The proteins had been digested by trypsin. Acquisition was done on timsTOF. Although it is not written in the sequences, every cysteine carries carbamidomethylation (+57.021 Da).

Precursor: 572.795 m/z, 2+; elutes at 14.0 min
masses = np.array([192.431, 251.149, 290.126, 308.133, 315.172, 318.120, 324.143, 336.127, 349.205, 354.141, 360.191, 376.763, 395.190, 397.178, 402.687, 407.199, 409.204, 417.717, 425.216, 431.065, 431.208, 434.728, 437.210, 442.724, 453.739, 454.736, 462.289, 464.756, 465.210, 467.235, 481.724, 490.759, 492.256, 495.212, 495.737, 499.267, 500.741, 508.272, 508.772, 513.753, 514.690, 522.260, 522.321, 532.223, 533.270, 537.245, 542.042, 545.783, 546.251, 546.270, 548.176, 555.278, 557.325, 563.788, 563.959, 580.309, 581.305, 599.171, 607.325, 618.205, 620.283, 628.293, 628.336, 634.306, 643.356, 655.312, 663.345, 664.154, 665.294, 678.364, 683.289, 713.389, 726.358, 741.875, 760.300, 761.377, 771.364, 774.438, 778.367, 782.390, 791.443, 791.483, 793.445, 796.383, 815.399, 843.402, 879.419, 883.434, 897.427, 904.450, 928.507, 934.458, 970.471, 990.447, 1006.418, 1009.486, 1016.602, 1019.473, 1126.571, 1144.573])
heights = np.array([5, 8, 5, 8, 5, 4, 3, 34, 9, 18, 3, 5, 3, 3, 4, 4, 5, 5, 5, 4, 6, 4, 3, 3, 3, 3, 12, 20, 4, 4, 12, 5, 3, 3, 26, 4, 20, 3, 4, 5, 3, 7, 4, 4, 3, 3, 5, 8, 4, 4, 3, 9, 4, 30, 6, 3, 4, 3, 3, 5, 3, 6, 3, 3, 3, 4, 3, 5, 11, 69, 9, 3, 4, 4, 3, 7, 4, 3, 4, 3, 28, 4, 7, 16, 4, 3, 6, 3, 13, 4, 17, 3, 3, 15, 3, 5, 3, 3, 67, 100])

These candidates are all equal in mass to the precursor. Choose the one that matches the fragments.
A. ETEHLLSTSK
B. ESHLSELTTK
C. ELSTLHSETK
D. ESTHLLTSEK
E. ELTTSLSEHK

Best fit: B

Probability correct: 99%
Ion assignments: b3-H2O at 336.127, y3 at 349.205, b3 at 354.141, SELT internal at 431.208, y4 at 462.289, y8^2 at 464.756, y9-H2O^2 at 499.267, y9^2 at 508.272, y9^2+i at 508.772, precursor-H2O^2 at 563.788, b6-H2O at 665.294, y6 at 678.364, b6 at 683.289, b7-H2O at 778.367, y7 at 791.443, b7 at 796.383, b8-H2O at 879.419, b8 at 897.427, y8 at 928.507, precursor at 1144.573